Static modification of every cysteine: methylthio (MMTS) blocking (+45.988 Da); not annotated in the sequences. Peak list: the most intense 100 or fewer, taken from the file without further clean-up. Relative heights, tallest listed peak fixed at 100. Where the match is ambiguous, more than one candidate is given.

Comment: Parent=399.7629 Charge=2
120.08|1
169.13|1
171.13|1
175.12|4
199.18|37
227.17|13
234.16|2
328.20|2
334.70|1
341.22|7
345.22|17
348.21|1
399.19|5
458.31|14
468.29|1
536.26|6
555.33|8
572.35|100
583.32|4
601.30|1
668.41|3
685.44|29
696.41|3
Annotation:
y1 +R: 175.12
y3 +GL: 345.22
y4 +I: 458.31
y5 +N: 572.35
y6 +L: 685.44
b2 +LL: 227.17
b3 +N: 341.22
y3-NH3: 328.20
y5-NH3: 555.33
y6-NH3: 668.41
a2: 199.18
Possible peptides:
  LLNIGLR 0.99
Formula: C36H67N11O9; Calculated monoisotopic mass: 797.5123 Da; Precursor error: -1.3 ppm; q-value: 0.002; Stretches of unproven order: G5-L6

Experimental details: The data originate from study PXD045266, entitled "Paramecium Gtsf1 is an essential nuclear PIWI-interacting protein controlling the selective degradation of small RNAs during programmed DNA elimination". The sample was taken from Paramecium triaurelia. Conditions of this sample: strain: 51; material: whole cells; time: about 1.5 h before onset of autogamy; extract: anti-FLAG immunoprecipitation. Digestion of the proteins employed trypsin. These spectra were measured on LTQ Orbitrap Elite.